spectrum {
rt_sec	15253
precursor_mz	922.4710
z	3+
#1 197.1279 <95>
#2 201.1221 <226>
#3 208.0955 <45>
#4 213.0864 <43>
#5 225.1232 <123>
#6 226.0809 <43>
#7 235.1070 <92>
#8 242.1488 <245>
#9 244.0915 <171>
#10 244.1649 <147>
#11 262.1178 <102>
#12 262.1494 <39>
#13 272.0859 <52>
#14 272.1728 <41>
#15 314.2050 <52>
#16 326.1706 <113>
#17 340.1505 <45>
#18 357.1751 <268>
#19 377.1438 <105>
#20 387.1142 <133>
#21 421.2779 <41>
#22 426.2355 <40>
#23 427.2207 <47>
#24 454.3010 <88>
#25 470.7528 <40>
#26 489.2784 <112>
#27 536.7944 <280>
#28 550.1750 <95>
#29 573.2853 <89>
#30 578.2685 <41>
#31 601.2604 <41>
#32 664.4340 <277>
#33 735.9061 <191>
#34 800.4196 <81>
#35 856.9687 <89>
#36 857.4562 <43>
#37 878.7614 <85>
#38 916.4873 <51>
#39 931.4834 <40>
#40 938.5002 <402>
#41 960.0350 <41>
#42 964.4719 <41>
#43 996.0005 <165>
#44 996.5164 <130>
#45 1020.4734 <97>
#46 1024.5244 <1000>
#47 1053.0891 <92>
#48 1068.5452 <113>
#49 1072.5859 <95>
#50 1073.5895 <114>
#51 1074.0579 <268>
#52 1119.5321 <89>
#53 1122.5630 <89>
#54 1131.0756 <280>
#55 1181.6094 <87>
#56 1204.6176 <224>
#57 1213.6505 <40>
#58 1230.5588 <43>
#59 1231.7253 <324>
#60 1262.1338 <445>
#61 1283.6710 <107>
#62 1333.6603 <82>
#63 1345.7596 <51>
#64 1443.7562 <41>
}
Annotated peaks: [(201.1221, "int IS"), (225.1232, "b2-NH3"), (242.1488, "b2"), (244.0915, "int QD"), (262.1178, "int FN"), (262.1494, "y2"), (340.1505, "b3-NH3"), (357.1751, "b3"), (377.1438, "int DFN"), (489.2784, "y4"), (536.7944, "y9++"), (601.2604, "b5-NH3"), (735.9061, "y13++"), (800.4196, "y14++"), (856.9687, "y15++"), (916.4873, "y8"), (938.5002, "y16++"), (996.0005, "y17++"), (1024.5244, "y18++"), (1072.5859, "y9"), (1073.5895, "y9 13C"), (1074.0579, "b19++"), (1122.5630, "y20-NH3++"), (1131.0756, "y20++"), (1204.6176, "y21++"), (1262.1338, "y22++"), (1283.6710, "y11-NH3")]
What it could be:
- LQDFNVGDYIEAVLDRNLAENISR picked at isotope +1 (90%)
PTMs: none; Formula: C120H190N34O41; Monoisotopic mass: 2763.3828 Da; Share of listed intensity explained: 64%; Source protein: Glycogen phosphorylase, brain form (PYGB, P11216); Residues: 255-278; Residues the ladder does not order: L1-Q2, N5-V6, A12-D15, N17-A19, N21-I22, S23-R24

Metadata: The sample was obtained from Homo sapiens. The sample: material: colon mucosa biopsy; clinical group: rheumatoid arthritis, gastrointestinal healthy; method: label-free LC-MS/MS, Q Exactive Plus, positive DDA. The digest was prepared with trypsin. Spectra were acquired by HCD fragmentation.